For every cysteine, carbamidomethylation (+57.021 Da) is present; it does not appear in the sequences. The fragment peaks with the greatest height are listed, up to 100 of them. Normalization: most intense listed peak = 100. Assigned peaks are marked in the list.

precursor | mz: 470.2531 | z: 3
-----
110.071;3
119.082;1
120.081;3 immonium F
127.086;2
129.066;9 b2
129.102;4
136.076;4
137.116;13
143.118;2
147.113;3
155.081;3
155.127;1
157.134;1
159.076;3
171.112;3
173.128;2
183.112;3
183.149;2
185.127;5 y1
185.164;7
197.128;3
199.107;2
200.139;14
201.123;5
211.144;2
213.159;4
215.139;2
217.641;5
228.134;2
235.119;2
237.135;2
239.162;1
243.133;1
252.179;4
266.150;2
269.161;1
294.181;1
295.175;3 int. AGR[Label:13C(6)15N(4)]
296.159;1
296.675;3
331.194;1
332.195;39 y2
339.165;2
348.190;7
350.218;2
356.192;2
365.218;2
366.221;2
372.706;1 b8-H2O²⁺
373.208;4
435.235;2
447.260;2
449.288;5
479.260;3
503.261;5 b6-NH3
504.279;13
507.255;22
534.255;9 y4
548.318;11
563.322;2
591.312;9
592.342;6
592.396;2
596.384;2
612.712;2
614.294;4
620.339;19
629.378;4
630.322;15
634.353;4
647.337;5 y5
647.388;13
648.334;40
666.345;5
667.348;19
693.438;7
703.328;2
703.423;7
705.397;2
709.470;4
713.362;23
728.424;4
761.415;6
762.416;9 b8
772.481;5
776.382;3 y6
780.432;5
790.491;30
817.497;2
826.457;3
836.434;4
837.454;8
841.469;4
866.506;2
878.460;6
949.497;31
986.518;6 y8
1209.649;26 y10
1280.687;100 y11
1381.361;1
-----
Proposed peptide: GAAGR[Label:13C(6)15N(4)]PLELSDFR[Label:13C(6)15N(4)]
Posterior probability: 99%
Calculated monoisotopic mass: 1407.7373 Da
Mass error: +0.1 ppm
Bond coverage: 8 of 12
Protein match: Lamina-associated polypeptide 2, isoforms beta/gamma (TMPO, P42167)
Location: 369-381
Observed mass: 1407.737 Da

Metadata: The material is from Homo sapiens. The study identifies proteins that interact with PD-1 in Jurkat T cells expressing Twin-Strep-tagged PD-1 after contact with SILAC heavy-labelled Raji B cells, expressing or lacking PD-L1, that present the superantigen SEE. Cells were analysed before stimulation and after 2 min of stimulation, in three independent replicates. Sample conditions: strain: Jurkat T cells with heavy-labelled Raji B cells; material: PD-1-OST affinity-purified complexes from cell lysate; extract: Strep-Tactin affinity purification. Enzyme used for proteolysis: trypsin. MS used: Orbitrap Fusion Lumos. Fragment m/z values are singly charged equivalents where a charge could be assigned, and as recorded otherwise.